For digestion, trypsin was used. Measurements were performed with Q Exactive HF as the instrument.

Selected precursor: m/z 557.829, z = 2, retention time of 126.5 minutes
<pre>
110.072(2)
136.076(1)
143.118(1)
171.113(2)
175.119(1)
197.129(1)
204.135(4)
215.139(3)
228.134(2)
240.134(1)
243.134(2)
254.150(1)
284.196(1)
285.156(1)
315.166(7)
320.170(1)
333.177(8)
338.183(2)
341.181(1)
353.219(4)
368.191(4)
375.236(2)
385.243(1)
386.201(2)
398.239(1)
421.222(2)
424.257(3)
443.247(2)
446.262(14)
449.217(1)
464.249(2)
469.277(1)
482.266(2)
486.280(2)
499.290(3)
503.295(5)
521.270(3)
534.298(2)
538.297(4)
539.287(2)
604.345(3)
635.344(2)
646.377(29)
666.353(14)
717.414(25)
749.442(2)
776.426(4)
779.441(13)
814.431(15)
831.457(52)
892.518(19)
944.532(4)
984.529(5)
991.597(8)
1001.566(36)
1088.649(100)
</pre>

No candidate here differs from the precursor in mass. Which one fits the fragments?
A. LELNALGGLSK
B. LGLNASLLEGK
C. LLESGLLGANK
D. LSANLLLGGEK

B
Series b and y, matched ions: 2 for A, 12 for B, 2 for C and 4 for D.

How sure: confident, 99%
Annotated peaks: 204.135 y2, 333.177 y3, 446.262 y4, 646.377 y6, 717.414 y7, 831.457 y8, 944.532 y9, 1001.566 y10, 171.113 b2, 284.196 b3, 398.239 b4, 469.277 b5, 315.166 y3-18, 814.431 y8-17, 984.529 y10-17, 538.297 b6-18, 539.287 b6-17, 143.118 a2, 228.134 internal-LN, 285.156 internal-GLN, 385.243 internal-ASLL, 386.201 internal-LNAS
Probable co-eluting peptide: LEISHPVILYQTVR (3+), giving 175.119 y1, 243.134 b2, 375.236 y3, 443.247 b4, 503.295 y4, 666.353 y5, 776.426 b7, 779.441 y6, 991.597 y8, 1088.649 y9